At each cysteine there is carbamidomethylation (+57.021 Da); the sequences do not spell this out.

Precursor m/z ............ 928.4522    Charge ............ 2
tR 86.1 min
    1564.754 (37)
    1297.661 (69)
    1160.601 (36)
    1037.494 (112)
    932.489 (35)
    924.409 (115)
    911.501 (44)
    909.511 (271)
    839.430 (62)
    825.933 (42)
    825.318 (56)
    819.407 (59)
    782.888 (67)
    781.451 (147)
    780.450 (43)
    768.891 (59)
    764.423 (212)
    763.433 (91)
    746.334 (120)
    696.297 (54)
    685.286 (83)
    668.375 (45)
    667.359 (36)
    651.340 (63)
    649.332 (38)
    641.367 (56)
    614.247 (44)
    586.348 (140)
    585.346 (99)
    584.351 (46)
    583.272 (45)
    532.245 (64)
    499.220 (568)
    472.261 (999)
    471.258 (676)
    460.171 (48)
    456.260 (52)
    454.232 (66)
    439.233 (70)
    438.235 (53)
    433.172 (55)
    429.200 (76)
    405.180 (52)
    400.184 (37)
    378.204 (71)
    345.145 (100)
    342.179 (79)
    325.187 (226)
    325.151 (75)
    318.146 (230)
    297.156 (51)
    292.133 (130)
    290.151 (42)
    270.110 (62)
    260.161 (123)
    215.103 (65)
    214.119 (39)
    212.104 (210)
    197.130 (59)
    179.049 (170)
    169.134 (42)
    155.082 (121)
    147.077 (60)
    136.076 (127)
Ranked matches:
  TGADDVHEVLKDGQVLC (confidence 0.99)
Theoretical neutral mass: 1854.8782 Da; Explained intensity: 18%; Bond coverage: 8 of 16; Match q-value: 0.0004; Peptide ends: one end was not made by the enzyme
Explained peaks: [(179.049, "y1"), (212.104, "b3-H2O"), (292.133, "y2"), (345.145, "b4"), (460.171, "b5"), (649.332, "y11²⁺"), (696.297, "b7"), (782.888, "b15²⁺"), (819.407, "y7"), (839.430, "b16²⁺"), (924.409, "b9"), (932.489, "y8"), (1037.494, "b10"), (1160.601, "y10"), (1297.661, "y11"), (1564.754, "b15")]

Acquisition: Taxonomy: Nematostella vectensis. Digestion protease: trypsin. Acquired on Q Exactive with HCD.